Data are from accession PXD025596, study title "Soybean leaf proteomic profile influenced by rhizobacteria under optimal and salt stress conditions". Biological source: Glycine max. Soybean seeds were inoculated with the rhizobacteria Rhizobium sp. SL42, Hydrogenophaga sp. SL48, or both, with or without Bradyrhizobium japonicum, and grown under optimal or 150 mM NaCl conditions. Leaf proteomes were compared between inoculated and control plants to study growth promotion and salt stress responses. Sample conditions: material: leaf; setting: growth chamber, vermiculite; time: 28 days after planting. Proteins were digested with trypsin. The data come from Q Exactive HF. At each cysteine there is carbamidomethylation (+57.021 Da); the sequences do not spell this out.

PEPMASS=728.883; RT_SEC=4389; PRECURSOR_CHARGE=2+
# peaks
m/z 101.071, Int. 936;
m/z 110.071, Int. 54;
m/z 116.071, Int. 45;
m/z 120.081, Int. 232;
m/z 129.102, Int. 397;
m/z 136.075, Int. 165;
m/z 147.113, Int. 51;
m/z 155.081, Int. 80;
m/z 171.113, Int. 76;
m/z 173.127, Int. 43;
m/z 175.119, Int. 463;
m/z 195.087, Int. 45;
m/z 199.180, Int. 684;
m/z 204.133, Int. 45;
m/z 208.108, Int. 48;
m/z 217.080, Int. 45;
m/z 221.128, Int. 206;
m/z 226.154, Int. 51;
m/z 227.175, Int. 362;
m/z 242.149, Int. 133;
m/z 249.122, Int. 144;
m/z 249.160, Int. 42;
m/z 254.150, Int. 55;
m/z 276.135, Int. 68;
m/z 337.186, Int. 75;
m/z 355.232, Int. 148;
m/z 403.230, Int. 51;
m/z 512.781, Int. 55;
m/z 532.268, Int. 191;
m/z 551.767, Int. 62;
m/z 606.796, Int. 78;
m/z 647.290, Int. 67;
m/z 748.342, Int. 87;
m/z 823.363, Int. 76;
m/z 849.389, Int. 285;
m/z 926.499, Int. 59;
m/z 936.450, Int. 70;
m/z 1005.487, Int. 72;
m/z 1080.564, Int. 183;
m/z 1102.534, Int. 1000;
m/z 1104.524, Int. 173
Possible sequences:
  IIQPGVTTDEIDR (0.99)
Elemental formula: C62H105N17O23; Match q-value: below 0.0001; Precursor neutral mass: 1455.751 Da; Stretches of unproven order: G5-V6, I11-D12
Ions assigned: 101.07 -> Q immonium, 155.08 -> int. PG, 175.12 -> y1, 199.18 -> a2, 217.08 -> int. TD, 227.18 -> b2, 242.15 -> int. IQ, 254.15 -> int. PGV, 355.23 -> b3, 403.23 -> y3, 532.27 -> y4, 551.77 -> y10 2+, 606.80 -> y11-H2O 2+, 647.29 -> y5, 748.34 -> y6, 849.39 -> y7, 1005.49 -> y9, 1102.53 -> y10